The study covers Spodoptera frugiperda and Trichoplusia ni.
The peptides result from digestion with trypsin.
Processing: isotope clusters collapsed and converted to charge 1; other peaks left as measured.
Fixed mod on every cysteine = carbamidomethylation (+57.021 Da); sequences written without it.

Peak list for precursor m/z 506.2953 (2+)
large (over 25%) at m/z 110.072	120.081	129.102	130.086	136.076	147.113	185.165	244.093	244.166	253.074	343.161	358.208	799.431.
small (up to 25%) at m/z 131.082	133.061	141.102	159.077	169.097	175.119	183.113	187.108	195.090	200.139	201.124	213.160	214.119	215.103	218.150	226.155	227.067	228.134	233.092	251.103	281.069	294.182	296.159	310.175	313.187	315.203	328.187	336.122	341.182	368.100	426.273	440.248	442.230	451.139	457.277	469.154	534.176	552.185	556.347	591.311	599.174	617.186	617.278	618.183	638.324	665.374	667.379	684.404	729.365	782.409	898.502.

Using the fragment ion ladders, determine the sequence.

A precursor at m/z 506.2953 with charge 2+ means a neutral mass of 1010.576 Da.

The y-ion series, read from the C-terminus, with a start of 19.018 (water plus a proton):
y1 147.113: +128.095 = K
y2 244.166: +97.053 = P
y3 358.208: +114.042 = N
y4 457.277: +99.069 = V
y5 556.347: +99.070 = V
y6 684.404: +128.057 = Q
y7 799.431: +115.027 = D
y8 898.502: +99.071 = V
Gap from the last y ion to MH+: 113.08 = L/I

b ions: N-terminus first, starting mass one proton (1.007):
b2 213.160: +212.153 = a gap (could be L/I + V, in either order)
b3 328.187: +115.027 = D

Match: IVDQVVNPK, calculated mass 1010.576 Da. The masses do not tell L from I, so that choice is not read from the ladders.

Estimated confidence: secure
Ions assigned: 147.113 y1, 244.166 y2, 358.208 y3, 457.277 y4, 556.347 y5, 684.404 y6, 799.431 y7, 898.502 y8, 213.160 b2, 328.187 b3, 129.102 y1-H2O, 130.086 y1-NH3, 226.155 y2-H2O, 341.182 y3-NH3, 440.248 y4-NH3, 667.379 y6-NH3, 782.409 y7-NH3, 310.175 b3-H2O, 185.165 a2, 187.108 int. VD-CO, 200.139 int. QV-CO, 214.119 int. VN, 215.103 int. VD, 228.134 int. QV, 244.093 int. DQ, 313.187 int. VVN, 343.161 int. VDQ, 442.230 int. VDQV